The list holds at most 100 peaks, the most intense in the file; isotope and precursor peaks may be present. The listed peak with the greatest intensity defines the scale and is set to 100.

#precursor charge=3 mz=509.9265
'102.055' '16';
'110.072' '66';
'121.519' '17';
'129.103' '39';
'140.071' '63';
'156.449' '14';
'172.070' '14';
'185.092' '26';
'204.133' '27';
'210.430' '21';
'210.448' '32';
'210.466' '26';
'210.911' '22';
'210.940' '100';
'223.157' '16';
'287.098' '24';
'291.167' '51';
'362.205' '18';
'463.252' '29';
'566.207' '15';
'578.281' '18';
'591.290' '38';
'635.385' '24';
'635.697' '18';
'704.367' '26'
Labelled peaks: 204.13 y_2 +GK; 291.17 y_3 +S; 362.21 y_4 +A; 463.25 y_5 +T; 578.28 y_6 +D; 129.10 y_1-H2O; 591.29 b_5-H2O; 704.37 b_6-H2O; 102.06 a_1; 110.07 imm(H)
Putative IDs:
1. ETLQHLLDDTASGK (confidence 90%)
PTMs: none
Molecular formula: C64H106N18O25
Calculated monoisotopic mass: 1526.7577 Da
Error: +0.0 ppm
Explained intensity: 43%
Bond coverage: 5 of 13
Source protein: Methionine import ATP-binding protein MetN (metN, O32169)
Protein positions: 252-265
Taxon: Bacillus subtilis
Observed mass: 1526.758 Da
Order taken from the database: E1-D8, G13-K14

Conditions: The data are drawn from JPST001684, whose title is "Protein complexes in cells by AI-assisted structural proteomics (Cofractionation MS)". The sample derives from Bacillus subtilis subsp. subtilis str. 168. Sample details: strain: 168. Digestion of the proteins employed trypsin. Acquired on Q Exactive.